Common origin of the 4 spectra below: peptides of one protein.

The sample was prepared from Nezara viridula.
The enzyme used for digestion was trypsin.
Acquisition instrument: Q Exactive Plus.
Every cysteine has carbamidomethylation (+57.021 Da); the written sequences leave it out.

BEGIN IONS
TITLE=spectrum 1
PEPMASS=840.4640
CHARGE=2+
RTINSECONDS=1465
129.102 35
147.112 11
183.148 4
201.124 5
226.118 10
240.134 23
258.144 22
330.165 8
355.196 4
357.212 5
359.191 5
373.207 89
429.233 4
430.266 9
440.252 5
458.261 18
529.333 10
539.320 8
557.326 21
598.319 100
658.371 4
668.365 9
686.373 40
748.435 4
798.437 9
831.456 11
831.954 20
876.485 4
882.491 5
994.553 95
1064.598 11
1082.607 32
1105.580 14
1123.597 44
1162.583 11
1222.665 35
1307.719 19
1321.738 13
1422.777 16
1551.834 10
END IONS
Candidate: KETVVEPVTVPQPEK
P(correct): 0.99
Fragment ions:
ion	m/z
y1	147.112
y3	373.207
y5	598.319
y7	798.437
y9	994.553
y10	1123.597
y11	1222.665
y12	1321.738
y13	1422.777
y14	1551.834
b2	258.144
b3	359.191
b4	458.261
b5	557.326
b6	686.373
b8	882.491
b10	1082.607
b12	1307.719
y1-H2O	129.102
y3-H2O	355.196
y10-H2O	1105.580
b2-H2O	240.134
b4-H2O	440.252
b5-H2O	539.320
b6-H2O	668.365
b10-H2O	1064.598
a4	430.266
a5	529.333
a6	658.371
precursor-H2O^2	831.456
precursor-NH3^2	831.954
TV internal	201.124
PQ internal	226.118
ETV internal	330.165
ETVV internal	429.233

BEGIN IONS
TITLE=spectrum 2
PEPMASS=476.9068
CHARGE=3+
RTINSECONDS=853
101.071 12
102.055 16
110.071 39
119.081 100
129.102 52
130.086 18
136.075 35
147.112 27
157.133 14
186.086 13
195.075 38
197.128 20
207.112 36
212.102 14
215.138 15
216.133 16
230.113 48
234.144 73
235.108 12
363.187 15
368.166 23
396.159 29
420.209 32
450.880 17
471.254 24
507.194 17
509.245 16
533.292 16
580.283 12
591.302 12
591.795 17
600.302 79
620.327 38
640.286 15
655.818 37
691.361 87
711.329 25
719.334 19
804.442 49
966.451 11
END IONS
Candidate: TQSNGHIASLGESK
P(correct): 0.99
Fragment ions:
ion	m/z
y1	147.112
y2	234.144
y3	363.187
y4	420.209
y5	533.292
y6	620.327
y7	691.361
y8	804.442
y9^2	471.254
y12^2	600.302
b2	230.113
y1-H2O	129.102
y1-NH3	130.086
y2-H2O	216.133
y12-H2O^2	591.302
y12-NH3^2	591.795
y13-NH3^2	655.818
b2-H2O	212.102
SNGH internal	396.159
imm(Q)	101.071
imm(E)	102.055
imm(H)	110.071

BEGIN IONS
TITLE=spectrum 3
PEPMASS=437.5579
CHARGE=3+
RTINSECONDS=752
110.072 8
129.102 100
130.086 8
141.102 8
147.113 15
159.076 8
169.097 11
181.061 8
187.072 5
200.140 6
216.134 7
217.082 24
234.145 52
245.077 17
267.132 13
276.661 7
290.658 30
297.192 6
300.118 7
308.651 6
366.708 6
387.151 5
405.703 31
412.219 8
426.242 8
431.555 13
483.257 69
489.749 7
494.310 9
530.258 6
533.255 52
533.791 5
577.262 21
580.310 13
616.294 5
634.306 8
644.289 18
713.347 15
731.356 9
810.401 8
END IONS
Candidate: DAKPAPPTPSDSK
P(correct): 0.99
Fragment ions:
ion	m/z
y1	147.113
y2	234.145
y5	533.255
y5^2	267.132
y6	634.306
y7	731.356
b2	187.072
b4	412.219
b5	483.257
b6	580.310
b6^2	290.658
y1-H2O	129.102
y1-NH3	130.086
y2-H2O	216.134
y6-H2O	616.294
y6-H2O^2	308.651
y7-H2O	713.347
y8-H2O	810.401
y8-H2O^2	405.703
y10-H2O^2	489.749
b11-H2O^2	530.258
a2	159.076
precursor-H2O^3	431.555
PA-CO internal	141.102
PA internal	169.097
AK internal	200.140
AKP internal	297.192
PSD internal	300.118
PSDS internal	387.151

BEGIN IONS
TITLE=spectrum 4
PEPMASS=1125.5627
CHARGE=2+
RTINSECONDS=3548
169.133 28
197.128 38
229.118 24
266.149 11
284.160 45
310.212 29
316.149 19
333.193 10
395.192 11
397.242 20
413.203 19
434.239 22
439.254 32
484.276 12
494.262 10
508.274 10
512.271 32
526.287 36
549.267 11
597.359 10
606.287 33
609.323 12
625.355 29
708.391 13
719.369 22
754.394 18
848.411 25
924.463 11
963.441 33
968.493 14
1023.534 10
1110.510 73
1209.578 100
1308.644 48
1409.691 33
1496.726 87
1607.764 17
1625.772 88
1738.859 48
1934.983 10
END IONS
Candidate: VESPVIESTVVFDELGDTWK
P(correct): 0.99
Fragment ions:
ion	m/z
y2	333.193
y3	434.239
y4	549.267
y5	606.287
y6	719.369
y7	848.411
y8	963.441
y9	1110.510
y10	1209.578
y11	1308.644
y12	1409.691
y13	1496.726
y14	1625.772
y15	1738.859
y17	1934.983
b2	229.118
b3	316.149
b4	413.203
b5	512.271
b6	625.355
b7	754.394
y14-H2O	1607.764
b4-H2O	395.192
b5-H2O	494.262
b9-H2O	924.463
b10-H2O	1023.534
a5	484.276
a6	597.359
PV-CO internal	169.133
PV internal	197.128
SPV-H2O internal	266.149
SPV internal	284.160
PVI internal	310.212
SPVI internal	397.242
PVIE internal	439.254
PVIES internal	526.287

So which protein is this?
Uncharacterized protein (NEZAVI_LOCUS7924, A0A9P0MPK7).

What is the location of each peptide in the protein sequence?
TQSNGHIASLGESK (67-80), DAKPAPPTPSDSK (113-125), KETVVEPVTVPQPEK (279-293), VESPVIESTVVFDELGDTWK (294-313).

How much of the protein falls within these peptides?
19% of the protein: 62 of 329 residues.